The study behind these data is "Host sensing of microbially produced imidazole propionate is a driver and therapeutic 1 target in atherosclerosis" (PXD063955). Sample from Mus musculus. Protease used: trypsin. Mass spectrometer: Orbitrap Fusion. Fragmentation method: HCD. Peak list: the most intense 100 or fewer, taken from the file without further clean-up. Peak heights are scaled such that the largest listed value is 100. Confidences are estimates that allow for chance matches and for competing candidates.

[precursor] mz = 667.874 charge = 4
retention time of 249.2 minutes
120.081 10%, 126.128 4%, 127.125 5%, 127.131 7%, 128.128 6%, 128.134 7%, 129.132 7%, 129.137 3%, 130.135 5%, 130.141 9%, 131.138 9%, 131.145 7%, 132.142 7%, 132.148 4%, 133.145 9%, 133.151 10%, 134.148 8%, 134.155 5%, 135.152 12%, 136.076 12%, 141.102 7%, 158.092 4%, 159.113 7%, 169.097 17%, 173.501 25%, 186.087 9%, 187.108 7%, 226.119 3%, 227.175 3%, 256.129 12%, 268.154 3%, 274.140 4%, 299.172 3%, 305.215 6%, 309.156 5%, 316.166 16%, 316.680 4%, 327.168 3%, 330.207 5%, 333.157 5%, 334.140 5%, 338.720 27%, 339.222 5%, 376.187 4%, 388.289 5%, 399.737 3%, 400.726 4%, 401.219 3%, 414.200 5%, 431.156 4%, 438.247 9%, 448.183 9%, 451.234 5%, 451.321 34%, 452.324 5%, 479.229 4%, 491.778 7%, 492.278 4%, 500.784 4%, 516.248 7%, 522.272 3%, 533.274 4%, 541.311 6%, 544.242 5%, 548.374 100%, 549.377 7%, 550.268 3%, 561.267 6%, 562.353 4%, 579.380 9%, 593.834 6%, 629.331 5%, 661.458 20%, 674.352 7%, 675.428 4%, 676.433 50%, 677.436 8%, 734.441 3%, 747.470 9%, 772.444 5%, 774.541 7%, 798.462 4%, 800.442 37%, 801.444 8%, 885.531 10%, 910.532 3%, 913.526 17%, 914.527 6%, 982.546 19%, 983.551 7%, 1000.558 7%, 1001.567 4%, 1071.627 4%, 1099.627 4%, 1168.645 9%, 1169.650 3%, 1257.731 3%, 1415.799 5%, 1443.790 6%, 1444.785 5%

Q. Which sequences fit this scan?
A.
- (ac)-AAPRPPPAISVSVSAPAFYAPQK(tmtpro) | 99%

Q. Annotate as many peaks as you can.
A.
immonium F	120.08
reporter	126.13
reporter	127.13
reporter	127.13
reporter	128.13
reporter	128.13
reporter	129.13
reporter	129.14
reporter	130.14
reporter	130.14
reporter	131.14
reporter	131.15
reporter	132.14
reporter	132.15
reporter	133.15
reporter	133.15
reporter	134.15
reporter	134.16
reporter	135.15
immonium Y	136.08
internal AP-CO	141.10
internal SV-CO	159.11
internal AP	169.10
internal SV	187.11
internal PQ	226.12
internal SAP	256.13
b5++	268.15
internal SVS	274.14
whole tag	305.22
internal PAF	316.17
b6++	316.68
internal SAPA	327.17
y3-NH3++	330.21
y3++	338.72
y3++ 13C	339.22
b8++	400.73
b4	438.25
y1	451.32
y1 13C	452.32
internal PAFY	479.23
b10-H2O++	491.78
b10-H2O++ 13C	492.28
b10++	500.78
b11-H2O++	541.31
internal PAFYA	550.27
y2-NH3	562.35
y2	579.38
b12++	593.83
y3	676.43
y3 13C	677.44
y4	747.47
a8	772.44
b8	800.44
b8 13C	801.44
a9	885.53
y5	910.53
b9	913.53
b9 13C	914.53
b10-H2O	982.55
b10-H2O 13C	983.55
b10	1000.56
b10 13C	1001.57
a11	1071.63
b11	1099.63
b12-H2O	1168.65
b12-H2O 13C	1169.65
a15	1415.80
b15	1443.79
b15 13C	1444.79

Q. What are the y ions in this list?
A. y1, y2, y3, y4 and y5.

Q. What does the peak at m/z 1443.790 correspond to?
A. m/z 1443.790, ion b15, the first 15 residues (AAPRPPPAISVSVSA), charge 1+.

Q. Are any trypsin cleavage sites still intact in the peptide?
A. No missed sites.

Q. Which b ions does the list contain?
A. b4, b5, b6, b8, b9, b10, b11, b12 and b15.